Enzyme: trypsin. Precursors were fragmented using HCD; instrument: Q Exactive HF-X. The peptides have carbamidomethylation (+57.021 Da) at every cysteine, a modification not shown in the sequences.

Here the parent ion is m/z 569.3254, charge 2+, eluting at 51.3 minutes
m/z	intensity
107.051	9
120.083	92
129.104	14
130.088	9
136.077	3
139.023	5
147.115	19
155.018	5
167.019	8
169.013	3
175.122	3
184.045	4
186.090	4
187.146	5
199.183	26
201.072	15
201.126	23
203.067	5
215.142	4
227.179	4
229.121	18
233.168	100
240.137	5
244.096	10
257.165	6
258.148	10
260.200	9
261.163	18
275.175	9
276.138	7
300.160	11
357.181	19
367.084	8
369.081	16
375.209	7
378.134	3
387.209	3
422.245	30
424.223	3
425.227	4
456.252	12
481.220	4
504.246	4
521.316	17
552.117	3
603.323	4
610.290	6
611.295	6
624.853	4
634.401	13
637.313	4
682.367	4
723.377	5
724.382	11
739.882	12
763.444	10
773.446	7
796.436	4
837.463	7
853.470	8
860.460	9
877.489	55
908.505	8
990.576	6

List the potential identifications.
FINELVFQK (confidence 99%)

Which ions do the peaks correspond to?
147.12 [y1]; 275.18 [y2]; 422.25 [y3]; 521.32 [y4]; 634.40 [y5]; 763.44 [y6]; 877.49 [y7]; 990.58 [y8]; 261.16 [b2]; 375.21 [b3]; 129.10 [y1-H2O]; 130.09 [y1-NH3]; 257.17 [y2-H2O]; 258.15 [y2-NH3]; 860.46 [y7-NH3]; 233.17 [a2]; 244.10 [int(NE)]; 276.14 [int(FQ)]; 357.18 [int(INE)]; 456.25 [int(NELV)]; 120.08 [Imm-F]
Likely also present: DLALLADGGYK/2 at m/z 568.31, with 229.12 [b2]; 300.16 [b3]; 424.22 [y4]; 610.29 [y6]; 723.38 [y7]